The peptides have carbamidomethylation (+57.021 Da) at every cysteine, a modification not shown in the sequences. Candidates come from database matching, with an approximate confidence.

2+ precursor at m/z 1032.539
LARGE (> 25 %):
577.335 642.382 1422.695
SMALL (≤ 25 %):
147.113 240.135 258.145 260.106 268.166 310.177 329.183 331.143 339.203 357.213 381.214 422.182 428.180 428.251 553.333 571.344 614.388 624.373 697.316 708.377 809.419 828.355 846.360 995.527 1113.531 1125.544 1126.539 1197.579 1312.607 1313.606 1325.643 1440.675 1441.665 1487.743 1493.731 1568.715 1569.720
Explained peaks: {"y1+": 147.113, "b2-H2O+": 240.135, "b2+": 258.145, "int(PVA)": 268.166, "y2+": 310.177, "b3-H2O+": 339.203, "b3+": 357.213, "y3+": 381.214, "int(PGASD)": 428.180, "b5-H2O+": 553.333, "b5+": 571.344, "y5+": 577.335, "a6+": 614.388, "b6-H2O+": 624.373, "b6+": 642.382, "y6+": 708.377, "y7+": 809.419, "y9+": 995.527, "y11+": 1197.579, "y13+": 1325.643, "y14+": 1422.695, "b15+": 1487.743, "y15+": 1493.731}
Best match: KEVTLAPGASDSVTMPVAYK - near certain
Mods: none
Calculated mass: 2063.0609 Da
Explained intensity: 72%
Bonds covered: 13 of 19
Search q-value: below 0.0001
Taxon: Mus musculus
Neutral mass: 2063.063 Da
Residues the ladder does not order: K1-E2, T4-L5, G8-A9, S10-D11, S12-V13, P16-V17

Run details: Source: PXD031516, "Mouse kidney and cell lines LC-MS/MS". Organism(s): Mus musculus. Recorded for this sample: genotype: wild type. The peptides come from proteins digested with trypsin. The fragmentation method was HCD.